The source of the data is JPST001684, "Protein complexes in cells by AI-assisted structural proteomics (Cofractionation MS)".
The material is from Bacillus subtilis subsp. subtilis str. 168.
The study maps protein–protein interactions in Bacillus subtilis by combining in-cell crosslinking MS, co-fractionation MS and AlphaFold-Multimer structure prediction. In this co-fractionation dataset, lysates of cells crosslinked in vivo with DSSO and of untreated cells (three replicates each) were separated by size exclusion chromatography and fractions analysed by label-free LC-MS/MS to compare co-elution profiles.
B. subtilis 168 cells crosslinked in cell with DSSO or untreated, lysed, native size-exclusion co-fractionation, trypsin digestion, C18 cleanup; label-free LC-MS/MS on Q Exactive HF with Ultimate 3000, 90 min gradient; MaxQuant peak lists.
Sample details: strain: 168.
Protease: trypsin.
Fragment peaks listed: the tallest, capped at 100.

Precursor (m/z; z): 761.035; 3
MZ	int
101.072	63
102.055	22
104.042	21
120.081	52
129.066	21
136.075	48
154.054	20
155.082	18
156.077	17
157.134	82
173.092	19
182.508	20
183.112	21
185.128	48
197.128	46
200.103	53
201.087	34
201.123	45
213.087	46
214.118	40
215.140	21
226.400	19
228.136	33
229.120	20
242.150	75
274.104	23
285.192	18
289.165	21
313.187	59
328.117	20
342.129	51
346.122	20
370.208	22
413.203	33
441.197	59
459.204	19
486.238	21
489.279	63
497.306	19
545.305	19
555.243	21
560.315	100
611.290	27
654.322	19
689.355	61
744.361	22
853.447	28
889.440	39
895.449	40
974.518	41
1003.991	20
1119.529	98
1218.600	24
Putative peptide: ETDITALM(+15.99)TAVTEEAEASLNR (prob. 0.90)
Modified residues: oxidation on M8; Formula: C93H157N25O39S; Matched intensity: 31%; Bonds covered: 9 of 20; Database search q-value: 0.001; Species: Bacillus subtilis; Observed mass: 2280.083 Da; Order taken from the database: E1-D3, T5-A10, T12-E13, E14-A15, S18-L19, N20-R21
Peak identities: [(289.17, "y2"), (489.28, "y4"), (560.32, "y5"), (689.36, "y6"), (889.44, "y8"), (1119.53, "y10"), (1218.60, "y11"), (346.12, "b3"), (459.20, "b4"), (213.09, "b2-H2O"), (328.12, "b3-H2O"), (441.20, "b4-H2O"), (102.06, "a1")]